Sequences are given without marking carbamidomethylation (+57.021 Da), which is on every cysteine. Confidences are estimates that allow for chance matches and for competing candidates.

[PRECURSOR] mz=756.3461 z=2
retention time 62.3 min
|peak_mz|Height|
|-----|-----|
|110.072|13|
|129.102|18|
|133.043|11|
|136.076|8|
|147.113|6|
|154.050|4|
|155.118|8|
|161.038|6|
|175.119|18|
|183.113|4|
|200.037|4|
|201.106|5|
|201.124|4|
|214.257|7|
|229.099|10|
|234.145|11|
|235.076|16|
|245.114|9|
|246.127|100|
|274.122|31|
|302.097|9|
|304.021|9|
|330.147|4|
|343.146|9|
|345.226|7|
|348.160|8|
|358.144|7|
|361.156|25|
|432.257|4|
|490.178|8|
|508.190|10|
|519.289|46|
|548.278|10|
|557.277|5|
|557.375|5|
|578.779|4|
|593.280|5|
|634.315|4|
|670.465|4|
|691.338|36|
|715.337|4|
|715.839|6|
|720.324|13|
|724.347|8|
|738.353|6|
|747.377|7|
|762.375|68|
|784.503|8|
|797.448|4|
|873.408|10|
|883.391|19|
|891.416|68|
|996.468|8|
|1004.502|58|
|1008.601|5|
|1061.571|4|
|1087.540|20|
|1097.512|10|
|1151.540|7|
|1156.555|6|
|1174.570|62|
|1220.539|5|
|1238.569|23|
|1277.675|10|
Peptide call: CLSM[Oxidation]LEAGDSSGIR
Chance of being right: 99%
PTMs: oxidation on M4; Elemental formula: C59H102N18O24S2; Precursor mass error: +1.4 ppm; Matched intensity: 71%; Cleavages seen: 11 of 13; Protein: TM2 domain protein (HCBAA847_2180, A0AAI8MPA2); Observed mass: 1510.678 Da; Order taken from the database: C1-L2, G12-I13
Matched peaks:
175.119  y1
345.226  y3
432.257  y4
519.289  y5
634.315  y6
691.338  y7
762.375  y8
891.416  y9
1004.502  y10
1151.540  y11
1238.569  y12
274.122  b2
361.156  b3
508.190  b4
873.408  y9-H2O
1087.540  y11-CH4SO
1174.570  y12-CH4SO
343.146  b3-H2O
490.178  b4-H2O
557.277  b5-CH4SO
133.043  a1
246.127  a2
724.347  precursor-CH4SO^2
183.113  internal-LS-H2O
201.124  internal-LS
235.076  internal-SM[Oxidation]
330.147  internal-LSM[Oxidation]-H2O
348.160  internal-LSM[Oxidation]

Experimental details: Organism(s): Helicobacter cinaedi CCUG 18818 = ATCC BAA-847. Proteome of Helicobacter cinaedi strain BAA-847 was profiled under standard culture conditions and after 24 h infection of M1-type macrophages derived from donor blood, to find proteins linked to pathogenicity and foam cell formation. Conditions of this sample: strain: ATCC BAA-847. The digesting enzyme was trypsin. Source instrument: Q Exactive HF.